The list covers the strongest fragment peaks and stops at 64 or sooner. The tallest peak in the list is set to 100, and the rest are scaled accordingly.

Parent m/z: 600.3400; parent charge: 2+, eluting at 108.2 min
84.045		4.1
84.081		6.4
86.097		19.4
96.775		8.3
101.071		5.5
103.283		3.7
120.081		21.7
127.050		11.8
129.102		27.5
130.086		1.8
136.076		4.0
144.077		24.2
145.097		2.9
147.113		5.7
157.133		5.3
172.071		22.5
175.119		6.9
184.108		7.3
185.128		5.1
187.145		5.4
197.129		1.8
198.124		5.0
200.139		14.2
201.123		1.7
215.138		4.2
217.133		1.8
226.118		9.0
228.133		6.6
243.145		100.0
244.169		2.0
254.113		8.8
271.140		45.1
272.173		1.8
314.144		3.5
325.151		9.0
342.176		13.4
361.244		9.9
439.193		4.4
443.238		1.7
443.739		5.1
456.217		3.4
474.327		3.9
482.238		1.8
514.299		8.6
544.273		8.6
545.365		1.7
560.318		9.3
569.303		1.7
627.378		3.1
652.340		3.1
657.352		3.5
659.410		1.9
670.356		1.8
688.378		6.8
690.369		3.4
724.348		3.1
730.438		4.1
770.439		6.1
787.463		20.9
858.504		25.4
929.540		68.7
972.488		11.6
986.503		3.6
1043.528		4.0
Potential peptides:
#1 [Carbamidomethyl]-NVAAGANAITLK - 0.80
#2 none of these - 0.20
Ion assignments: 84.081 imm K-NH3, 86.097 imm L/I, 129.102 y(1)-H2O, 130.086 y(1)-NH3, 144.077 a(1), 147.113 y(1), 157.133 internal-AI-CO, 172.071 b(1), 185.128 internal-AI, 187.145 internal-IT-CO, 197.129 internal-IT-H2O, 215.138 internal-IT, 243.145 a(2), 254.113 b(2)-NH3, 271.140 b(2), 314.144 internal-AGAN, 325.151 b(3)-NH3, 342.176 b(3), 361.244 y(3), 474.327 y(4), 545.365 y(5), 659.410 y(6), 730.438 y(7), 770.439 y(8)-NH3, 787.463 y(8), 858.504 y(9), 929.540 y(10)

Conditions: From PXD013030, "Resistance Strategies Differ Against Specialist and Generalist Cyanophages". The sample: organism: Synechococcus; treatment: cyanophage infection. The proteins had been digested by trypsin. The instrument was Q Exactive, and the fragmentation method was HCD.